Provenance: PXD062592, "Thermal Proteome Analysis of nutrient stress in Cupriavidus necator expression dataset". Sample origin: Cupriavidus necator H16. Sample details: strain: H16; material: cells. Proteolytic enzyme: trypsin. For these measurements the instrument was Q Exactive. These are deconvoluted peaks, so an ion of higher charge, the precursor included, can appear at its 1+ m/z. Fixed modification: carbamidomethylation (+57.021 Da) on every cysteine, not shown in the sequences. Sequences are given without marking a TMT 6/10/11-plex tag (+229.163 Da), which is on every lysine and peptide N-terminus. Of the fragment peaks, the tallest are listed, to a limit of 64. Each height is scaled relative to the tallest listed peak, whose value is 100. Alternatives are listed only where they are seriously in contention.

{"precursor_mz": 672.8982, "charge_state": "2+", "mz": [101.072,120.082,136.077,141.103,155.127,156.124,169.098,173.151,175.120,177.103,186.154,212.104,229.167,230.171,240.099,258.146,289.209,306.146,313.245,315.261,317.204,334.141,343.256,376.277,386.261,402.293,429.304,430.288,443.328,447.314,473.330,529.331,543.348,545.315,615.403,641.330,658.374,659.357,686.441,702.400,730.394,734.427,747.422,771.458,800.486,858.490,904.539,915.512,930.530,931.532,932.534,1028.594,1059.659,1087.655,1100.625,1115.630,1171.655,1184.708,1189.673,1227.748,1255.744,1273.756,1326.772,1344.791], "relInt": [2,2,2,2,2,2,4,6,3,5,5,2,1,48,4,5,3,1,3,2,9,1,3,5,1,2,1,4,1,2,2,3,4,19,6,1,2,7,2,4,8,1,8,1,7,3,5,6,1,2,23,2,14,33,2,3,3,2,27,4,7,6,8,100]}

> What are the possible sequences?
SLDNAKPAA
Certainty: 0.99

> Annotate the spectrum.
* 1344.791 = precursor
* 230.171 = cleaved tag
* 1087.655 = b6
* 545.315 = b3
* 1059.659 = a6
* 317.204 = b1
* 730.394 = b5
* 659.357 = b4
* 800.486 = y6
* 1255.744 = b8
* 615.403 = y4
* 915.512 = y7
* 258.146 = y3
* 543.348 = NAK internal
* 702.400 = a5
* 430.288 = b2
* 1227.748 = a8
* 289.209 = a1
* 1184.708 = b7
* 1028.594 = y8
* 402.293 = a2
* 686.441 = y5
* 658.374 = DNAK internal

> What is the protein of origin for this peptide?
Inositol-1-monophosphatase (suhB, Q0KCB6), residues 264 to 272.

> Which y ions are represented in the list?
y3, y4, y5, y6, y7 and y8.